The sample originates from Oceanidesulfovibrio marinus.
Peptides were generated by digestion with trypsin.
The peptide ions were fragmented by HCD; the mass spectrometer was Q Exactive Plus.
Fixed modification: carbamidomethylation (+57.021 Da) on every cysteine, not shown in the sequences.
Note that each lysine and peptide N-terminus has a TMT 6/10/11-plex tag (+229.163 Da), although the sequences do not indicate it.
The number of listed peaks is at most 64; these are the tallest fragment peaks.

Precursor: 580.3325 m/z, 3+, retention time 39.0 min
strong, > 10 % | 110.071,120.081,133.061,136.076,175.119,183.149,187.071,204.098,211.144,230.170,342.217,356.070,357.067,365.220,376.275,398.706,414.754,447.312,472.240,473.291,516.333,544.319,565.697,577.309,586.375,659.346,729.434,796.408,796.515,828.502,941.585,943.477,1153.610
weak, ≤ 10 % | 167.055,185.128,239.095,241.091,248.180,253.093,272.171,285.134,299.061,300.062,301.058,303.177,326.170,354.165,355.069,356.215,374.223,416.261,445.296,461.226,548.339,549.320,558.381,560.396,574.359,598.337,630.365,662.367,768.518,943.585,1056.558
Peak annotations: 175.119: y1 +R, 303.177: y2 +Q, 416.261: y3 +I, 544.319: y4 +Q, 659.346: y5 +D, 796.408: y6 +H, 398.706: y6++, 943.477: y7 +F, 472.240: y7++, 1056.558: y8 +L, 1153.610: y9 +P, 577.309: y9++, 374.223: b2 +GS, 473.291: b3 +V, 586.375: b4 +I, 796.515: b6 +PL, 943.585: b7 +F, 598.337: b9++ +HD, 662.367: b10++ +Q, 356.215: b2-H2O, 445.296: a3, 558.381: a4, 768.518: a6, 183.149: internal IP-CO, 211.144: internal IP, 253.093: internal HD, 285.134: internal FH, 110.071: immonium H, 120.081: immonium F, 230.170: whole tag
Candidate: GSVIPLFHDQIQR (confidence 0.99)
Precursor error: +1.6 ppm | Share of listed intensity explained: 60% | Bond coverage: 11 of 12 | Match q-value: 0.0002 | Neutral mass: 1737.976 Da